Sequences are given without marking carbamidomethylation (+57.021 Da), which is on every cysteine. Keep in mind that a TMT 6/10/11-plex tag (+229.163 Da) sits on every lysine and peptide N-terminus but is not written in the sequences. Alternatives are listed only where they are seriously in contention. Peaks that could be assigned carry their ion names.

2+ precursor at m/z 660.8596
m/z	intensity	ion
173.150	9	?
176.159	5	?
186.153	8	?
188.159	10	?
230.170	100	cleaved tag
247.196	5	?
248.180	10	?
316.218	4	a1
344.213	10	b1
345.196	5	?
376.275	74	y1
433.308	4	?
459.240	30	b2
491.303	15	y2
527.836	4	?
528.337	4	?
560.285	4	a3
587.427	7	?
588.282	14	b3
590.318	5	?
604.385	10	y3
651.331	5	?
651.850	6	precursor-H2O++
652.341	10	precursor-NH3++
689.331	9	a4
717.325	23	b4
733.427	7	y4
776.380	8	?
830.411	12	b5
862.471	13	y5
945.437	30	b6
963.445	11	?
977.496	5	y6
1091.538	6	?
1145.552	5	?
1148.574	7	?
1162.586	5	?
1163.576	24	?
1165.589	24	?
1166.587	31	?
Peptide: NDEELDK
P(correct): 90%
Formula: C50[13C]8H95N11[15N]2O21
Calculated monoisotopic mass: 1319.6975 Da
Precursor mass error: +5.4 ppm
Share of listed intensity explained: 65%
Bond coverage: 6 of 6
Stretches of unproven order: none

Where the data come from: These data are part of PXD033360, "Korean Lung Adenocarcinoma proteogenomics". The sample is from Homo sapiens. Experimental condition: material: lung tissue; clinical group: never-smoker lung adenocarcinoma without EGFR or ALK alteration; extract: tryptic peptides, high-pH reversed-phase fraction, global proteome; fraction: 1. The proteins were cleaved with trypsin. The mass spectrometer used was Q Exactive, with HCD as the fragmentation method.